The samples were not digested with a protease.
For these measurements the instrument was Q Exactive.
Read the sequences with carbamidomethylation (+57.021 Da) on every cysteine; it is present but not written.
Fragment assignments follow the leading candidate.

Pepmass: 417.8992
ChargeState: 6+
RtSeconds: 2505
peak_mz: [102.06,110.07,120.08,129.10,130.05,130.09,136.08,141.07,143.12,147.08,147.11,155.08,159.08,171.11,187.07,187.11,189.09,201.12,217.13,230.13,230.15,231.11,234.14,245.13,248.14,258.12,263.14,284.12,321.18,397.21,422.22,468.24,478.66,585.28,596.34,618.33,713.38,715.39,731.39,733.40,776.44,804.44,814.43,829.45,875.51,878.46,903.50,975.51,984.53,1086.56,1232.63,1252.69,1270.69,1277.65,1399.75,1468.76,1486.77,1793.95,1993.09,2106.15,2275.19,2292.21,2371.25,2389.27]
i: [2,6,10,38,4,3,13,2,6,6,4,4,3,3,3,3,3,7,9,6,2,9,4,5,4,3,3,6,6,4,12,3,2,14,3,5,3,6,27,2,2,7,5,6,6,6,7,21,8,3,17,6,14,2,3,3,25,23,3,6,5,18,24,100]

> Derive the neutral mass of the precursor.
A neutral mass of 2501.352 Da follows from (m/z − 1.00728) × 6.

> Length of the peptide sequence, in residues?
Peptide length = 24 residues.

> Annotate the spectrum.
102.06 -> imm(E), 110.07 -> imm(H), 129.10 -> y(1)-H2O, 130.09 -> y(1)-NH3, 136.08 -> imm(Y), 141.07 -> internal GT-H2O, 143.12 -> internal AV-CO, 147.11 -> y(1), 155.08 -> internal PG, 159.08 -> internal GT, 171.11 -> internal AV, 187.07 -> internal GE, 187.11 -> internal VS, 189.09 -> internal TS, 201.12 -> internal VT, 230.15 -> internal TK, 234.14 -> y(2), 284.12 -> internal PGE, 321.18 -> y(3), 397.21 -> b(4), 422.22 -> y(4), 468.24 -> internal PGELA, 585.28 -> y(5), 596.34 -> internal PGELAK, 713.38 -> y(6), 814.43 -> y(7), 984.53 -> y(9), 1252.69 -> y(12)-H2O, 1270.69 -> y(12), 1399.75 -> y(13), 1468.76 -> y(14)-H2O, 1486.77 -> y(14), 1793.95 -> y(17), 2106.15 -> y(20), 2275.19 -> y(22)-NH3, 2292.21 -> y(22), 2371.25 -> y(23)-H2O, 2389.27 -> y(23)

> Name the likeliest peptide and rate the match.
LPGELAKHAVSEGTKAVTKYTSSK
Estimated probability: 99%
Lower-ranked matches: n/a

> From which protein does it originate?
H2B.U histone 2 (H2bu2, Q9D2U9), residues 103 to 126 (other genes whose proteins hold it: 10).

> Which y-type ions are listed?
y1, y2, y3, y4, y5, y6, y7, y9, y12, y13, y14, y17, y20, y22 and y23.